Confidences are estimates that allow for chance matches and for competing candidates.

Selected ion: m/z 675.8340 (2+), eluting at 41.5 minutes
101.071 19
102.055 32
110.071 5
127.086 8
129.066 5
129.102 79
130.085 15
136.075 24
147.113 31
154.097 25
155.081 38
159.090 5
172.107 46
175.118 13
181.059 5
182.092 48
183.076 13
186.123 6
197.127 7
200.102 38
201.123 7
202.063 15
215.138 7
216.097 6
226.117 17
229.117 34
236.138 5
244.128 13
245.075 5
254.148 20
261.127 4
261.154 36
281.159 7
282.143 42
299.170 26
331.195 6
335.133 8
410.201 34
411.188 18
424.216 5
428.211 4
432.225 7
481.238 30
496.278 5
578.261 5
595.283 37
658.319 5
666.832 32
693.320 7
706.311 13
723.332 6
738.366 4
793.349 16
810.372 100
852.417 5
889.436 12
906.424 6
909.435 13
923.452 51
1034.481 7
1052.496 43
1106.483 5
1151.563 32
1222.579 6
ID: QAVEISQNGYNK [almost certain, 99%]
PTMs: none | Monoisotopic mass: 1349.6575 Da | Error: -3.0 ppm | Bond coverage: 10 of 11 | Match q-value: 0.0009 | Measured neutral mass: 1349.653 Da | Cleavage: one end was not made by the enzyme | Stretches of unproven order: Q1-A2
Interpreted peaks: 810.372 y7, 129.102 y1-H2O, 923.452 y8, 182.092 b2-H2O, 172.107 a2, 1052.496 y9, 282.143 b3-NH3, 200.102 b2, 595.283 y5, 261.154 y2, 410.201 b4-H2O, 229.117 internal-VE, 1151.563 y10, 102.055 E immonium, 666.832 prec-H2O²⁺, 147.113 y1, 481.238 y4, 299.170 b3, 136.075 Y immonium, 101.071 a1, 411.188 b4-NH3, 793.349 y7-NH3, 130.085 y1-NH3, 183.076 b2-NH3, 244.128 y2-NH3, 706.311 y6-NH3, 909.435 b9-H2O, 335.133 internal-NGY, 1034.481 y9-H2O, 281.159 b3-H2O, 201.123 internal-IS, 906.424 y8-NH3, 216.097 internal-SQ, 723.332 y6, 424.216 y3, 852.417 b8-H2O, 428.211 b4

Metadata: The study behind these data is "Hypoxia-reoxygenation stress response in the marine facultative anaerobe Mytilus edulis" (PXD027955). Sample: Mytilus edulis. Proteins were digested with trypsin. The mass spectrometer used for acquisition was Q Exactive.